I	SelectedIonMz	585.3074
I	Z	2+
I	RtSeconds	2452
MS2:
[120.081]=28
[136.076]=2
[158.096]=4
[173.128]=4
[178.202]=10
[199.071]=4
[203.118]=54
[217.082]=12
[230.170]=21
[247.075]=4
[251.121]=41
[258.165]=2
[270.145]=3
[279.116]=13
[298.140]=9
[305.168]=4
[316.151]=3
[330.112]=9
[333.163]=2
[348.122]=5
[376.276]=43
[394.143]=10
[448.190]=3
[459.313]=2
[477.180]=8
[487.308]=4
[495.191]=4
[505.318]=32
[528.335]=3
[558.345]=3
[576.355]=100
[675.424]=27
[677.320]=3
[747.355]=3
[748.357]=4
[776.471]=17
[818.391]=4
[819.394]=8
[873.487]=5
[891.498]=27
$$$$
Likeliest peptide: FMDTVAEK(+229.16)
Match probability: 99%
Modified residues: a TMT 6/10/11-plex tag on K8 | Chemical formula: C49[13C]4H85N10[15N]O16S | Backbone bonds with an ion: 6 of 7 | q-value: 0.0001 | Species: Mus musculus | Stretches of unproven order: F1-M2
Peaks accounted for:
376.276	y1
505.318	y2
576.355	y3
675.424	y4
776.471	y5
891.498	y6
279.116	b2
394.143	b3
495.191	b4
487.308	y2-H2O
558.345	y3-H2O
873.487	y6-H2O
477.180	b4-H2O
251.121	a2
199.071	DT-H2O internal
217.082	DT internal
247.075	MD internal
298.140	DTV-H2O internal
316.151	DTV internal
330.112	MDT-H2O internal
348.122	MDT internal
120.081	F immonium
230.170	intact tag

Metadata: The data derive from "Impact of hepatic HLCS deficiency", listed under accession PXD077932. The sample originates from Mus musculus. Proteins were cut into peptides with trypsin. Fragmentation by HCD; spectra measured on Orbitrap Fusion Lumos.